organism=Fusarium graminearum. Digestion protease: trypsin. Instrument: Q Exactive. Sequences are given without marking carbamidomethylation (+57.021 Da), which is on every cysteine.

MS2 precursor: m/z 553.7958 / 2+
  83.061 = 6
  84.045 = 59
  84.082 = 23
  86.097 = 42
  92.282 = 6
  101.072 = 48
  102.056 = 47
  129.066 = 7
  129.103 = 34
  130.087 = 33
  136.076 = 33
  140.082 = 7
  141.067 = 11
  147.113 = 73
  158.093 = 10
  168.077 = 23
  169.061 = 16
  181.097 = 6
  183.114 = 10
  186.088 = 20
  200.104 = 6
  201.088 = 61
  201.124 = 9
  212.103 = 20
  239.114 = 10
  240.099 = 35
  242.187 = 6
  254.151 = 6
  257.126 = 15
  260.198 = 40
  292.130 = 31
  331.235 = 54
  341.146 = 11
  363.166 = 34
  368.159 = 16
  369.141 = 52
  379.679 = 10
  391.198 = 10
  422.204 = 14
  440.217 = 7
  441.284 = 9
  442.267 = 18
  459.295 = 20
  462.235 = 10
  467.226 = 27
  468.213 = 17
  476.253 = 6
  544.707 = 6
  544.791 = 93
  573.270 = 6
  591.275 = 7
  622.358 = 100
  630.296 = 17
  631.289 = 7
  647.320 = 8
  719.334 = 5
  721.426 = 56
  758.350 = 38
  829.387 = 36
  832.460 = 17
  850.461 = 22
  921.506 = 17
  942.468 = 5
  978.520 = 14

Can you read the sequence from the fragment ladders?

The 2+ precursor at m/z 553.7958 corresponds to a neutral mass of 1105.577 Da.

y ladder (C-terminus first), start = water + proton (19.018):
y1 147.113: +128.095 = K
y2 260.198: +113.085 = L/I
y3 331.235: +71.037 = A
y4 459.295: +128.060 = Q
y5 622.358: +163.063 = Y
y6 721.426: +99.068 = V
y8 921.506: +200.080 = a gap that could be A + E
y9 978.520: +57.014 = G
Gap between the last y ion and the whole peptide (MH+): 128.06 = Q

b ladder from the N-terminus, baseline proton = 1.007:
b2 186.088: +185.081 = a gap that could be A + N, or G + Q
b3 257.126: +71.038 = A

Across the two ladders, b 257.126 to the complement of y 721.426: 129.04 = E

Peptide match QGAEVYQALK; calc. mass 1105.577 Da. The ladders do not distinguish L from I.

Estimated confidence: very high
What each peak is:
622.358 y5
544.791 p-H2O²⁺
147.113 y1
201.088 internal AE
84.045 E-H2O immonium
721.426 y6
331.235 y3
369.141 b4-NH3
101.072 a1
102.056 E immonium
86.097 L/I immonium
260.198 y2
758.350 b7-H2O
829.387 b8-H2O
240.099 b3-NH3
129.103 y1-H2O
363.166 internal YQA
130.087 y1-NH3
136.076 Y immonium
292.130 internal YQ
467.226 b5-H2O
84.082 K-NH3 immonium
168.077 b2-H2O
186.088 b2
459.295 y4
442.267 y4-NH3
630.296 b6-H2O
468.213 b5-NH3
921.506 y8
832.460 y7-H2O
368.159 b4-H2O
169.061 b2-NH3
257.126 b3
978.520 y9
239.114 b3-H2O
158.093 a2
391.198 internal VYQ
462.235 internal VYQA
441.284 y4-H2O
129.066 internal GA
200.104 internal QA
476.253 internal YQAL
242.187 y2-H2O
942.468 b9-H2O